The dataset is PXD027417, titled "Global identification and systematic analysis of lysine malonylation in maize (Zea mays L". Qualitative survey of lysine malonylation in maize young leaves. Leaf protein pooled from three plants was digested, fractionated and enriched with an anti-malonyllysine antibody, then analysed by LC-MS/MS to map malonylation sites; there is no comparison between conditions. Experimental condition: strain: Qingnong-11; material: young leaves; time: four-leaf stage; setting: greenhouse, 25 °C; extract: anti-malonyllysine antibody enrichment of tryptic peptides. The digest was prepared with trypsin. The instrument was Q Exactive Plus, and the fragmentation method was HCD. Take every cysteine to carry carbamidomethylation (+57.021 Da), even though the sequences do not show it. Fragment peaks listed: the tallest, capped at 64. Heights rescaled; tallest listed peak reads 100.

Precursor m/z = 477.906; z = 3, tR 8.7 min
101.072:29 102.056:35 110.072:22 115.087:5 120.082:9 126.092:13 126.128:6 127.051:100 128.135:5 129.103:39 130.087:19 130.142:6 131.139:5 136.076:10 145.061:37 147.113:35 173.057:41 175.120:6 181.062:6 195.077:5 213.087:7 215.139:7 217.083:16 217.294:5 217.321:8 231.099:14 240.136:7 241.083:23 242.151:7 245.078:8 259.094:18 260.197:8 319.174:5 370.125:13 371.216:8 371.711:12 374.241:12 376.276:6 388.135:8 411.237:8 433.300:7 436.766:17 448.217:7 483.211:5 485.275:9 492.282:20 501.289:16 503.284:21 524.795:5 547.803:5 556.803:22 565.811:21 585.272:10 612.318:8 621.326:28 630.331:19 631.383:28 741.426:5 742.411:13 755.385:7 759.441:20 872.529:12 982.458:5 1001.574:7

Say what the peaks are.
147.113 y1
260.197 y2
374.241 y3
503.284 y4
631.383 y5
759.441 y6
872.529 y7
436.766 y7²⁺
1001.574 y8
501.289 y8²⁺
565.811 y9²⁺
630.331 y10²⁺
173.057 b2
129.103 y1-H2O
130.087 y1-NH3
485.275 y4-H2O
741.426 y6-H2O
742.411 y6-NH3
371.216 y6-H2O²⁺
371.711 y6-NH3²⁺
492.282 y8-H2O²⁺
556.803 y9-H2O²⁺
621.326 y10-H2O²⁺
145.061 a2
217.083 DE-CO internal
231.099 EE-CO internal
241.083 EE-H2O internal
242.151 LQ internal
245.078 DE internal
259.094 EE internal
370.125 EEE-H2O internal
388.135 EEE internal
101.072 immonium Q
102.056 immonium E

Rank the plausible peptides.
GDEEELQKENIK
Certainty: 99%

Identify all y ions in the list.
y1, y2, y3, y4, y5, y6, y7, y8, y9 and y10.